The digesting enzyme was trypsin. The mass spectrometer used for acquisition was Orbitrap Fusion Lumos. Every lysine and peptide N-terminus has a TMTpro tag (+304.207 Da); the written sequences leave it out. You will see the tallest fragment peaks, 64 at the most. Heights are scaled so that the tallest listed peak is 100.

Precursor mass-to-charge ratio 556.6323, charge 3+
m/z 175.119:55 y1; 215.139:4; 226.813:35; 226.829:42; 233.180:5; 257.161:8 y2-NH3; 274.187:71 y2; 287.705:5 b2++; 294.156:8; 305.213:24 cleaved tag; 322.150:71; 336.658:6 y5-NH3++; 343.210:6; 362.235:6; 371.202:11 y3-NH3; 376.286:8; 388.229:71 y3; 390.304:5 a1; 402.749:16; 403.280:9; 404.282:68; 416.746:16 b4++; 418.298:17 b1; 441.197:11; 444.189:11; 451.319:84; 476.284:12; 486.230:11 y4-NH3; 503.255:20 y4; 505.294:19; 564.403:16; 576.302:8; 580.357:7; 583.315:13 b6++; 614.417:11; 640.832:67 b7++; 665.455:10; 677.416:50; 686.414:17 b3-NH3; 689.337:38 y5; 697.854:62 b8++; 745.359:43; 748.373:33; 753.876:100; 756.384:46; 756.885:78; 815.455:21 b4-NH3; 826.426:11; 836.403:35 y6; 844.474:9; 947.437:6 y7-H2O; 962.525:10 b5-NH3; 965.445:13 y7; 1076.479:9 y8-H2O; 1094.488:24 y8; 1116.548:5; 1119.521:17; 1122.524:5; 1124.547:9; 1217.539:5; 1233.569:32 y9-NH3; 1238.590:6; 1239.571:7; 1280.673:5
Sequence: IREEFWN(+0.98)NVR - 98%
Modifications: deamidation on N7; Molecular formula: C69[13C]7H115N19[15N]2O21; Monoisotopic mass: 1666.8752 Da; Matched intensity: 43%; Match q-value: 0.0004; Taxon: Bdellovibrio bacteriovorus